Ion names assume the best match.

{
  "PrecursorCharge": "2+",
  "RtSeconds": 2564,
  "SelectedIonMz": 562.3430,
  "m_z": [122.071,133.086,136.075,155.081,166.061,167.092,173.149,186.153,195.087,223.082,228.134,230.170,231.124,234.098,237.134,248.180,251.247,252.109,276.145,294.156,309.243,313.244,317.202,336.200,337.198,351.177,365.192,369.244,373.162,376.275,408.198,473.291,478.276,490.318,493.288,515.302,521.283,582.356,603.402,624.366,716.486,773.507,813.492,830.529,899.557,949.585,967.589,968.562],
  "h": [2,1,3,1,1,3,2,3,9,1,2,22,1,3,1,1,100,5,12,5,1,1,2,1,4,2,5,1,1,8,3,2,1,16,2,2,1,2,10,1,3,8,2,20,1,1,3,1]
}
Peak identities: 376.275 = y1 +K[TMT6plex], 490.318 = y2 +N, 603.402 = y3 +L, 716.486 = y4 +I, 773.507 = y5 +G, 830.529 = y6 +G, 967.589 = y7 +H, 294.156 = b3 +GVH, 351.177 = b4 +G, 408.198 = b5 +G, 521.283 = b6 +I, 473.291 = y2-NH3, 276.145 = b3-H2O, 493.288 = a6, 228.134 = internal-GGI, 252.109 = internal-HGG, 365.192 = internal-HGGI, 230.170 = whole tag
Candidates:
* GVHGGILNK[TMT6plex], 50%
* GVHGGLINK[TMT6plex], 50%
These differ only by I and L, which have the same mass.
Measured neutral mass: 1122.671 Da

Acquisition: This sample is of Homo sapiens origin. Experimental condition: material: colon tissue (tumor and matched normal adjacent tissue); clinical group: colorectal cancer patient; extract: MHC class I immunoprecipitation (W6/32); tmt channels: normal adjacent tissue (126) and tumor (127N). Protein cleavage by trypsin. Measured on Orbitrap Exploris 480.